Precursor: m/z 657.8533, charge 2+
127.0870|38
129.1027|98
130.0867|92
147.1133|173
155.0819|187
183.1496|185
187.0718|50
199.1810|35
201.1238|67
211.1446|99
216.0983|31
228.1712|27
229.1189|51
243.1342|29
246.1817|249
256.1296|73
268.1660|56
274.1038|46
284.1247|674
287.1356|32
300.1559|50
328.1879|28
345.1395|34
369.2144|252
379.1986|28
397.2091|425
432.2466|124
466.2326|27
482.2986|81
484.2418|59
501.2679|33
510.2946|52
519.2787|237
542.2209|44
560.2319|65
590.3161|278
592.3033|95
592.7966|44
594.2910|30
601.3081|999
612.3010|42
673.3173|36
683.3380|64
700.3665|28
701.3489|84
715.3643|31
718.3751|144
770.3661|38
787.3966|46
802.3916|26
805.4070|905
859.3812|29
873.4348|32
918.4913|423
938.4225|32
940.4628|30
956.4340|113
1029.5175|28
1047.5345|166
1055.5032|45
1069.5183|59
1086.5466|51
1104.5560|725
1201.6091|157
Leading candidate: LPGEISQASGEVK, high
Modified residues: none
Chemical formula: C56H95N15O21
Calculated monoisotopic mass: 1313.6827 Da
Precursor error: +7.1 ppm
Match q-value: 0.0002
Measured neutral mass: 1313.692 Da
Cleavage: one end was not made by the enzyme
Residues the ladder does not order: G10-E11
Peak assignments: 147.1133 [y1] | 246.1817 [y2] | 432.2466 [y4] | 519.2787 [y5] | 590.3161 [y6] | 718.3751 [y7] | 805.4070 [y8] | 918.4913 [y9] | 1047.5345 [y10] | 1104.5560 [y11] | 1201.6091 [y12] | 601.3081 [y12++] | 211.1446 [b2] | 268.1660 [b3] | 397.2091 [b4] | 510.2946 [b5] | 1069.5183 [b11] | 129.1027 [y1-H2O] | 130.0867 [y1-NH3] | 228.1712 [y2-H2O] | 501.2679 [y5-H2O] | 700.3665 [y7-H2O] | 701.3489 [y7-NH3] | 787.3966 [y8-H2O] | 1029.5175 [y10-H2O] | 1086.5466 [y11-H2O] | 592.3033 [y12-H2O++] | 592.7966 [y12-NH3++] | 379.1986 [b4-H2O] | 183.1496 [a2] | 369.2144 [a4] | 482.2986 [a5] | 127.0870 [int(PG-CO)] | 155.0819 [int(PG)] | 187.0718 [int(GE)] | 201.1238 [int(IS)] | 216.0983 [int(SQ)] | 229.1189 [int(EV)] | 243.1342 [int(EI)] | 274.1038 [int(SGE)] | 284.1247 [int(PGE)] | 287.1356 [int(SQA)] | 300.1559 [int(GEI)] | 345.1395 [int(ASGE)] | 484.2418 [int(PGEIS)] | 612.3010 [int(PGEISQ)]

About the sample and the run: Sample organism: Moorella thermoacetica ATCC 39073. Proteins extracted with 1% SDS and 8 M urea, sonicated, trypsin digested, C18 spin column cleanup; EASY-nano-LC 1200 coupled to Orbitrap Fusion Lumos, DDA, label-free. Experimental condition: strain: ATCC 39073. Protease: trypsin. Instrument used: Orbitrap Fusion Lumos. Fragmentation used: HCD.